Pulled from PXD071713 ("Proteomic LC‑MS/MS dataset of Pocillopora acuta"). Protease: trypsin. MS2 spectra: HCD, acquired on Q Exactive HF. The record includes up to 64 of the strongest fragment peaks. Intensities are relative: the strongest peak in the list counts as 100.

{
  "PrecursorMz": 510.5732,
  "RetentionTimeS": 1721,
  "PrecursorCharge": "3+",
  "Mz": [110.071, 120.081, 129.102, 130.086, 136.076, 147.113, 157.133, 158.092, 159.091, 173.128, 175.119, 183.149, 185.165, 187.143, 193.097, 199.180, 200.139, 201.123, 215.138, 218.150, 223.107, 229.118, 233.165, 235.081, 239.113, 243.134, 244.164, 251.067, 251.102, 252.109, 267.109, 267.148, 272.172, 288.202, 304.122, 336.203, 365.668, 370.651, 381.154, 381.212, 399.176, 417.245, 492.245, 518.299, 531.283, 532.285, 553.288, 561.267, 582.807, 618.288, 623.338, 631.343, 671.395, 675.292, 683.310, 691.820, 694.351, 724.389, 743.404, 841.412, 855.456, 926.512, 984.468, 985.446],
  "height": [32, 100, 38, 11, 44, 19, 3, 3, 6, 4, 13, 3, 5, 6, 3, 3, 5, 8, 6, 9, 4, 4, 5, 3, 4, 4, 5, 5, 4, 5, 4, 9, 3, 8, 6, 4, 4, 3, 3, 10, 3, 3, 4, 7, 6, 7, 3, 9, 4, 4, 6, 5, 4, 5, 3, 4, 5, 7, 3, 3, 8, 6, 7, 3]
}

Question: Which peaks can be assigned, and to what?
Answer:
110.071  Imm-H
120.081  Imm-F
129.102  y1-H2O
130.086  y1-NH3
136.076  Imm-Y
147.113  y1
187.143  internal TL-CO
200.139  y2-H2O
201.123  y2-NH3
215.138  internal TL
218.150  y2
239.113  internal HE-CO
243.134  internal LE
252.109  internal NH
267.109  internal HE
267.148  a2
381.154  internal NHE
381.212  y3
399.176  internal FNH
492.245  y4-H2O
561.267  y9 2+
618.288  y10 2+
623.338  y5
675.292  b5
691.820  y11 2+
724.389  y6
984.468  y8

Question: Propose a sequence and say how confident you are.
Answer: FFNHEMTLEYAK 0.99